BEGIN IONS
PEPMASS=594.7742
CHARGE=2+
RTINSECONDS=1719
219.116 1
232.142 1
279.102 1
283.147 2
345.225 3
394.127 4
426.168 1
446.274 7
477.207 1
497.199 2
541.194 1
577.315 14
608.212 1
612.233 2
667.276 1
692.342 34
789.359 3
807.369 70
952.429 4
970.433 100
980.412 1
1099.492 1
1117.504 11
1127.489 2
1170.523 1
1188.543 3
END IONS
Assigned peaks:
y8 970.43
y7 807.37
y6 692.34
y5 577.32
y9 1117.50
y4 446.27
int YDD 394.13
y8-H2O 952.43
y3 345.23
y7-H2O 789.36
precursor 1188.54
b5 612.23
int FYDD 541.19
int FYD 426.17
y9-H2O 1099.49
y2 232.14
b2 219.12
y8-NH3^2 477.21
Sequences that fit: {"AFYDDMTLGR": "99%"}
Modifications: none
Monoisotopic mass: 1187.5281 Da
Backbone bonds with an ion: 8 of 9
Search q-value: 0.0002
Order not fixed by the main ion series: G9-R10

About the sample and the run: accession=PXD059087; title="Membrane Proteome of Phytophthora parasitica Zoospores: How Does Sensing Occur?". Sample source (organism): Phytophthora nicotianae. Sample details: material: zoospore flagella membrane fraction; time: zoospore stage; medium: V8 liquid medium, then 2% water agar for 7 days, zoospores released in water; extract: membrane-enriched (Mem-PER), SDS-PAGE gel band in-gel tryptic digest. Digest: trypsin. Instrument for these spectra: timsTOF Pro.